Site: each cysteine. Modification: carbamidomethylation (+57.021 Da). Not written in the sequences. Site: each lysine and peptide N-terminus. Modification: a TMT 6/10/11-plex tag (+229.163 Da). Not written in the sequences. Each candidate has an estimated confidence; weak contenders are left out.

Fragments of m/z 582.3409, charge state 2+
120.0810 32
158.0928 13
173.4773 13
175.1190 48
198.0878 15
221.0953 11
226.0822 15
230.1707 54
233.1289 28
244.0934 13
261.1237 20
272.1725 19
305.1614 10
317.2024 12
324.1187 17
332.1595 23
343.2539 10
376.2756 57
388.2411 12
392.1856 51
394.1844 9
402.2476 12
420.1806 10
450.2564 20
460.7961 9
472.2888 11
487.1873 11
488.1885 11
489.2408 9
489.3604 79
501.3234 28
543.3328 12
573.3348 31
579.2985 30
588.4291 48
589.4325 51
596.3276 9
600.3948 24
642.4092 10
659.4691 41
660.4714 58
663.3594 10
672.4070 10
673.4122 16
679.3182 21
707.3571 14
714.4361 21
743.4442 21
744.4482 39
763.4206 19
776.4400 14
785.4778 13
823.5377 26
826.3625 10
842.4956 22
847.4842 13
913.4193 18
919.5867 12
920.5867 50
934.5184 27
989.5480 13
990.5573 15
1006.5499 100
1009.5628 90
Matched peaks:
ion	m/z
cleaved tag	230.1707
y1	175.1190
F immonium	120.0810
precursor-H2O 2+	573.3348
b3	501.3234
b4	600.3948
b7	842.4956
b5	714.4361
y7	776.4400
y8	847.4842
b6	785.4778
y1-NH3	158.0928
b2	388.2411
b1	317.2024
y6	663.3594
y2-NH3	305.1614
Proposed sequence: SALVNAGFR
Confidence in the match: very high
Modifications: only the fixed ones; Elemental formula: C49[13C]4H87N14[15N]O14; Protein: tRNA (guanine(26)-N(2))-dimethyltransferase (CHLRE_10g422000v5, A0A2K3D992); Location: 411-419; Organism: Chlamydomonas reinhardtii; Precursor neutral mass: 1162.667 Da; Stretches of unproven order: none

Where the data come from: Species sampled: Chlamydomonas reinhardtii. Sample conditions: material: extracellular vesicles from culture medium. Peptides were generated by digestion with trypsin. Mass spectrometer Orbitrap Fusion, fragmentation HCD.